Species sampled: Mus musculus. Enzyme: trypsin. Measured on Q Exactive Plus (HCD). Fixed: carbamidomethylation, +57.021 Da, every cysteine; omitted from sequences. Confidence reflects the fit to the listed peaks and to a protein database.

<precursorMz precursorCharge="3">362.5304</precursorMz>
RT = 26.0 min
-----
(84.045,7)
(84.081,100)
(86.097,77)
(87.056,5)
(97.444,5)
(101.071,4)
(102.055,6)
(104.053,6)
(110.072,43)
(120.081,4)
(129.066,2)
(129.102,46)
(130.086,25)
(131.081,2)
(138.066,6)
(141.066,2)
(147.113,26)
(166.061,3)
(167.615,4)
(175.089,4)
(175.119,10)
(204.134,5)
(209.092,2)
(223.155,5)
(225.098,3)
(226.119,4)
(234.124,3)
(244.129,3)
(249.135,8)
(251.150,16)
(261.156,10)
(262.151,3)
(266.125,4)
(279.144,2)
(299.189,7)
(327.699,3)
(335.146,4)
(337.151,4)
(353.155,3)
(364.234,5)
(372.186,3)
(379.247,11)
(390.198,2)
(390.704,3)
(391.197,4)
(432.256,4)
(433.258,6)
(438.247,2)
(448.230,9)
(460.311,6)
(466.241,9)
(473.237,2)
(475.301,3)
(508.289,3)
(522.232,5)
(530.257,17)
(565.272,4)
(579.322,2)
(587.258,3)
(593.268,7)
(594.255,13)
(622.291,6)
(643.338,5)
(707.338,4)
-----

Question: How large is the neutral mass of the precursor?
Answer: Mass (neutral) 1084.569 Da, computed as (m/z − 1.00728) × 3.

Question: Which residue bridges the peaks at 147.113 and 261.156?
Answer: Measured gap 114.043 versus residue mass 114.043: a match to asparagine (N).

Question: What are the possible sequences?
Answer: KLHIGM(+15.99)ENK (firm, 99%)

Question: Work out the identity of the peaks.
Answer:
- 84.045: Imm-E-H2O
- 84.081: Imm-K-NH3
- 86.097: Imm-L/I
- 87.056: Imm-N
- 102.055: Imm-E
- 104.053: Imm-M
- 110.072: Imm-H
- 129.102: y1-H2O
- 130.086: y1-NH3
- 131.081: y2 2+
- 147.113: y1
- 244.129: y2-NH3
- 261.156: y2
- 364.234: internal-LHI
- 372.186: y3-H2O
- 379.247: b3
- 390.198: y3
- 473.237: y4-CH4SO
- 475.301: b4-NH3
- 530.257: y5-CH4SO
- 594.255: y5
- 643.338: y6-CH4SO
- 707.338: y6

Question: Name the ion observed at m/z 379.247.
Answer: m/z 379.247 corresponds to b3, i.e. the first 3 residues (KLH), charge 1+.

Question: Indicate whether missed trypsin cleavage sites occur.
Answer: 1, on the C-terminal side of K1.